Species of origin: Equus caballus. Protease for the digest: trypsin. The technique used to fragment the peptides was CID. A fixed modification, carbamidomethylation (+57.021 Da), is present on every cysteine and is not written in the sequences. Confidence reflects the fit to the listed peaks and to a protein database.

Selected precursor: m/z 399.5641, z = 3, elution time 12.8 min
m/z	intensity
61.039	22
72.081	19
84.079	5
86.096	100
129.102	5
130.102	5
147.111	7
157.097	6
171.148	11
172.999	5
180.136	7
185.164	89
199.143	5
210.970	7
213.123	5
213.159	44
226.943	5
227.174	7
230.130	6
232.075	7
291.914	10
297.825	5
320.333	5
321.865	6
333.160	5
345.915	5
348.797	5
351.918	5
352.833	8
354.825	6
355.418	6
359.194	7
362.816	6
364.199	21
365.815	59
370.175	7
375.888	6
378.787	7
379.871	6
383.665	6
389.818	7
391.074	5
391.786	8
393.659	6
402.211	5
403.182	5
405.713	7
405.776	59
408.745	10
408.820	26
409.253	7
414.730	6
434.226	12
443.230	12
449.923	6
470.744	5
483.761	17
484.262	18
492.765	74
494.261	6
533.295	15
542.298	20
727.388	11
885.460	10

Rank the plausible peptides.
IVVGTPHQFAK
Estimated confidence: probable

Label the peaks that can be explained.
147.111,y1
727.388,y6
364.199,y6 2+
885.460,y8
443.230,y8 2+
492.765,y9 2+
542.298,y10 2+
213.159,b2
129.102,y1-H2O
405.713,y7-H2O 2+
434.226,y8-H2O 2+
483.761,y9-H2O 2+
533.295,y10-H2O 2+
185.164,a2
157.097,int VG
171.148,int VV-CO
199.143,int VV
72.081,immonium V
86.096,immonium L/I
484.262,y9-H2O 2+ M+1

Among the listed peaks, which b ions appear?
b2.

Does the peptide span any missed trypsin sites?
No site was missed.

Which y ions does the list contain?
y1, y6, y8, y9 and y10.

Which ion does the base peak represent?
m/z 86.096 is due to immonium L/I, that is, the immonium ion of leucine or isoleucine.